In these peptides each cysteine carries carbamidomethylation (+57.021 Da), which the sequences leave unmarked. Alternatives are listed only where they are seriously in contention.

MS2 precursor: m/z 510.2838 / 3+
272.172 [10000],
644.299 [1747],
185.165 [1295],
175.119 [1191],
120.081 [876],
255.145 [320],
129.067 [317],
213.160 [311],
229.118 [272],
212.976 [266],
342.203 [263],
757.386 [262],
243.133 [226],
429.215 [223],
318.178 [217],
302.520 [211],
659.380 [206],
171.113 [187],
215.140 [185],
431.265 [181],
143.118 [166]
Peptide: LVELFGLIGAEDPR 99%
Formula: C70H113N17O21; Calculated mass: 1527.8297 Da; Share of listed intensity explained: 96%; Cleavages seen: 7 of 13; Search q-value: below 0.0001; Precursor neutral mass: 1527.830 Da; Residues the ladder does not order: L1-V2, L4-G6, G9-D12
Labelled peaks:
120.081  F immonium
129.067  int(GA)
143.118  int(GL-28)
171.113  int(GL)
175.119  y1
185.165  a2
213.160  b2
215.140  int(EL-28)
229.118  int(VE)
243.133  int(EL)
255.145  y2-17
272.172  y2
318.178  int(LFG)
342.203  b3
431.265  int(LFGL)
644.299  y6
659.380  b6
757.386  y7

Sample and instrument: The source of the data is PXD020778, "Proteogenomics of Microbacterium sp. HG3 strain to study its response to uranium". Source species: Microbacterium sp. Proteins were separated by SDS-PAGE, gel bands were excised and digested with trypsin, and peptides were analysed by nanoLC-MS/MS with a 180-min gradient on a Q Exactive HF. Conditions of this sample: strain: HG3. Enzyme used for proteolysis: trypsin. The data come from Q Exactive HF.